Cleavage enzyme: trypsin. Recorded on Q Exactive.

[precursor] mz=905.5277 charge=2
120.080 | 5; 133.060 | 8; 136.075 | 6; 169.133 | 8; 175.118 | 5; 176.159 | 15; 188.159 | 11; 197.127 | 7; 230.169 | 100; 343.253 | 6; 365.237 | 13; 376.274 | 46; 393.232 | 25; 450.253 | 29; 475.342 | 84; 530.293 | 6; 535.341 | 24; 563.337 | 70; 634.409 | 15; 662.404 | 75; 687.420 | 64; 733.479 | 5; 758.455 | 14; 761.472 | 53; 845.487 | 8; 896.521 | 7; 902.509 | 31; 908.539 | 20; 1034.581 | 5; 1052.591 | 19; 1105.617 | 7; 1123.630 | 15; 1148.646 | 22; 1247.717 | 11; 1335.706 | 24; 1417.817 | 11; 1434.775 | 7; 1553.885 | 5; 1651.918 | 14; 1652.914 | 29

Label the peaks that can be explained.
immonium F 120.08
immonium Y 136.08
whole tag 230.17
a1 365.24
y1 376.27
b1 393.23
b2 450.25
y2 475.34
a3 535.34
b3 563.34
a4 634.41
b4 662.40
y4 687.42
a5 733.48
y5 758.46
b5 761.47
y6 845.49
precursor-H2O++ 896.52
y7 902.51
b6 908.54
b8-H2O 1034.58
b8 1052.59
b9-H2O 1105.62
b9 1123.63
y9 1148.65
y10 1247.72
b11 1335.71
y12 1417.82
b12 1434.78

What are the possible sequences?
(tmt)-YGLVVFGSAPDVK(tmt) [confident]

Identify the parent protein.
VWFA domain-containing protein (NEMVEDRAFT_v1g207953, A7S7E3), residues 6685 to 6697.

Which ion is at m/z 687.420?
m/z 687.420 is y4: the last 4 residues (PDVK), charge 1+.

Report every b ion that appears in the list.
b1, b2, b3, b4, b5, b6, b8, b9, b11 and b12.